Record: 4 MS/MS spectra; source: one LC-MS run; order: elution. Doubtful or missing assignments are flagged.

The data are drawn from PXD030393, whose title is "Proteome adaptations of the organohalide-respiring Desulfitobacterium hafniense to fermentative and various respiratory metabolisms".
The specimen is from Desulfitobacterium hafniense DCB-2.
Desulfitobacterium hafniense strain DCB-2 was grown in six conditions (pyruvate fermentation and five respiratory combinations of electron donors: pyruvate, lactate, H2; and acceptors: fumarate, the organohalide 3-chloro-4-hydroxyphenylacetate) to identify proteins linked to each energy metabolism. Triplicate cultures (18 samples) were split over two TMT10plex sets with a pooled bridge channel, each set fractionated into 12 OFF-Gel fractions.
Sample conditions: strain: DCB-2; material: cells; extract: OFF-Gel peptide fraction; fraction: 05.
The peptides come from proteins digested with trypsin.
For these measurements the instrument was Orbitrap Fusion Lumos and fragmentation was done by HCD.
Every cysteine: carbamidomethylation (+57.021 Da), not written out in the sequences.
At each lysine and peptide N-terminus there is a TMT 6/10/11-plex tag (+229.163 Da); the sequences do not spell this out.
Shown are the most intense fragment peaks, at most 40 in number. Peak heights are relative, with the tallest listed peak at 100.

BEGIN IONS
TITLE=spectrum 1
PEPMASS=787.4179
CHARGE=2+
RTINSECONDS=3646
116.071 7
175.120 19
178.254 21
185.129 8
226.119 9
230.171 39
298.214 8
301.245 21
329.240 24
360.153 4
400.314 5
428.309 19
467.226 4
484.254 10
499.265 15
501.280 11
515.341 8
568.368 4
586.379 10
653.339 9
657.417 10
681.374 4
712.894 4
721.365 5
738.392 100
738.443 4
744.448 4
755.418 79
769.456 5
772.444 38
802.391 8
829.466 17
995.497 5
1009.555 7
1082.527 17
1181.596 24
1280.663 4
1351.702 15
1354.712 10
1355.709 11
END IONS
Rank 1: VVSAADGPM(ox)PQTR
Confidence: 90%
Lower-ranked matches: VVSAADGP(ox)MPQTR 10%
Bond coverage: 9 of 12
Termini: one end was not made by the enzyme
Peak assignments for the first candidate:
y1+ 175.12
intact tag 230.17
a1+ 301.25
b1+ 329.24
a2+ 400.31
b2+ 428.31
y4-NH3+ 484.25
y4+ 501.28
b3+ 515.34
b4-H2O+ 568.37
b4+ 586.38
b5+ 657.42
y6-CH4SO+ 681.37
y7-CH4SO+ 738.39
a6+ 744.45
parent-CH4SO++ 755.42
b6+ 772.44
y7+ 802.39
b7+ 829.47
y10-CH4SO+ 995.50
b9-CH4SO+ 1009.56
y11-CH4SO+ 1082.53
y12-CH4SO+ 1181.60
b11-H2O+ 1280.66

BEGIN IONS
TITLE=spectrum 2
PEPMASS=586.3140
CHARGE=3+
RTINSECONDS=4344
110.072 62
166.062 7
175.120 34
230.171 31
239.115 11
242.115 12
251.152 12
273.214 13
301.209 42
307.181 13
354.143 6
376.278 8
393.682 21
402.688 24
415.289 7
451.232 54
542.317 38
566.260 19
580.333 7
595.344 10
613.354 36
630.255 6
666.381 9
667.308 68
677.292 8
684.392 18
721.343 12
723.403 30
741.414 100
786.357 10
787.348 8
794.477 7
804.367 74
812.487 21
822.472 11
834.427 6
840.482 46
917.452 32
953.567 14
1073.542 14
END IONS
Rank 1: AP(ox)QAAGVIHTDFER
Confidence: 75%
Lower-ranked matches: other 25%
Peak assignments:
imm. H 110.07
y1+ 175.12
intact tag 230.17
internal HT 239.12
internal P(ox)Q 242.12
internal IH 251.15
a1+ 273.21
b1+ 301.21
internal HTD 354.14
y6-H2O++ 393.68
y6++ 402.69
y3+ 451.23
b3+ 542.32
y4+ 566.26
b4-H2O+ 595.34
b4+ 613.35
b5-H2O+ 666.38
y5+ 667.31
b5+ 684.39
b6-H2O+ 723.40
b6+ 741.41
y6-H2O+ 786.36
y6-NH3+ 787.35
y6+ 804.37
a7+ 812.49
b7-H2O+ 822.47
b7+ 840.48
y7+ 917.45
b8+ 953.57
y9+ 1073.54

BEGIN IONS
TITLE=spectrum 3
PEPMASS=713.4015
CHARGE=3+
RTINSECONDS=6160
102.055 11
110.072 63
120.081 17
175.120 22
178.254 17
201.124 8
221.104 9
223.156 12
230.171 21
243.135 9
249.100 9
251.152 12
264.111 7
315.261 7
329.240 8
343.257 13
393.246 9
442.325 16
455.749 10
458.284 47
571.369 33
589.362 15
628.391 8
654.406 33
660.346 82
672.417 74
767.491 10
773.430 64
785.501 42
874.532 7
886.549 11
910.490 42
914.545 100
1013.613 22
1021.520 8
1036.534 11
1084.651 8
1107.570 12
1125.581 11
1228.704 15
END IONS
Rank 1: not identified

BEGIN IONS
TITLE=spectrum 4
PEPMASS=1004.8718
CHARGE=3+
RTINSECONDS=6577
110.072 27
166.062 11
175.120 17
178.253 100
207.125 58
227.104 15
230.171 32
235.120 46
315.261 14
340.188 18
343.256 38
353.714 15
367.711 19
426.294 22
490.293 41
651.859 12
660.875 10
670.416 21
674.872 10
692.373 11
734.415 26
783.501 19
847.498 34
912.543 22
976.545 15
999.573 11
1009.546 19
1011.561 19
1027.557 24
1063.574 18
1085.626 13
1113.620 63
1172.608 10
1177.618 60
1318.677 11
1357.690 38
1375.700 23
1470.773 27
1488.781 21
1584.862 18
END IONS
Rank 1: LM(ox)PFIESNPHLLGQYP(ox)EILNQAAR
Confidence: 65%
Lower-ranked matches: other 35%
Peak assignments:
imm. H 110.07
y1+ 175.12
internal PH-CO 207.13
intact tag 230.17
internal PH 235.12
a1+ 315.26
b1+ 343.26
b2-CH4SO+ 426.29
b2+ 490.29
b4-CH4SO+ 670.42
b4+ 734.42
b5-CH4SO+ 783.50
b5+ 847.50
b6-CH4SO+ 912.54
b6+ 976.55
b7-CH4SO+ 999.57
y9-H2O+ 1009.55
y9+ 1027.56
b7+ 1063.57
b8-CH4SO+ 1113.62
y10-H2O+ 1172.61
b8+ 1177.62
y11+ 1318.68
y12-H2O+ 1357.69
y12+ 1375.70
y13-H2O+ 1470.77
y13+ 1488.78